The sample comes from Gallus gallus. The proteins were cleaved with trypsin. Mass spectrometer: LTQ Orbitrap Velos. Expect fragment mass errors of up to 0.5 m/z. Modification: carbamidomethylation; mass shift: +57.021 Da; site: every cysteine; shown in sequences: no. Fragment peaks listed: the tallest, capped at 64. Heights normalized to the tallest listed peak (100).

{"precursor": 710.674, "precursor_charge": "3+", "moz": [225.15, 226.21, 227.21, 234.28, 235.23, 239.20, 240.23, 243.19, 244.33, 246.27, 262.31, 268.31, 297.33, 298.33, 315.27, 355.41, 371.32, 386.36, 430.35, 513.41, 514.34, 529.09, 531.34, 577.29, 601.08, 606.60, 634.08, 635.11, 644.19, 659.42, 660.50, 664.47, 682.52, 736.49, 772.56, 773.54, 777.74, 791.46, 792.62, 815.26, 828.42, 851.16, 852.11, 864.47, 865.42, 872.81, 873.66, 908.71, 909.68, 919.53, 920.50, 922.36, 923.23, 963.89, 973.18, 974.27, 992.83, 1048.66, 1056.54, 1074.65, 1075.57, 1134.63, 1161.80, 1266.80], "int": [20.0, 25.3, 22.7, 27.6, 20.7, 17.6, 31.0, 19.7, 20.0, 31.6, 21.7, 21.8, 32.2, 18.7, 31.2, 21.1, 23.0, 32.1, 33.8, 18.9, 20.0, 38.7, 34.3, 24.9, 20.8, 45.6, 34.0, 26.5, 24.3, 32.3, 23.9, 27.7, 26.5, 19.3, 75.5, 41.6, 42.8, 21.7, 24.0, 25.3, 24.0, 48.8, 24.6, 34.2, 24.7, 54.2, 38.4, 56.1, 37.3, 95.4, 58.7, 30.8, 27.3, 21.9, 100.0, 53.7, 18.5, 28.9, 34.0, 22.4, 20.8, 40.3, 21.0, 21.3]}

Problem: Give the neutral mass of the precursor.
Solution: 2129.000 Da, obtained as 3 × (m/z − 1.00728).

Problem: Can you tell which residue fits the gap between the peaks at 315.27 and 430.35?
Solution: Delta = 115.08; match: aspartate (D) (residue mass 115.03).

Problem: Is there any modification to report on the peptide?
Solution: Modifications to report: none.

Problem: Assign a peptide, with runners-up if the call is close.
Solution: GKEDFSAEPLHFLQCHSK - high, 99%

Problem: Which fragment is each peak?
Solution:
ion	m/z
y2	234.28
y3	371.32
y4	531.34
y5	659.42
y6	772.56
y7	919.53
y8	1056.54
y10	1266.80
y10(2+)	634.08
y13(2+)	777.74
y14(2+)	851.16
y15(2+)	908.71
y16(2+)	973.18
b3	315.27
b4	430.35
b5	577.29
b6	664.47
b8	864.47
b10	1074.65
b11(2+)	606.60
b13(2+)	736.49
b17(2+)	992.83
y4-NH3	514.34
b14-H2O(2+)	791.46
y8(2+) or b10-H2O(2+)	529.09
y6+i	773.54
y7+i	920.50

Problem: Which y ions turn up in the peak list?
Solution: y2, y3, y4, y5, y6, y7, y8, y10, y13, y14, y15 and y16.

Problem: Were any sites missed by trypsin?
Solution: Yes: after K2 (1 in all).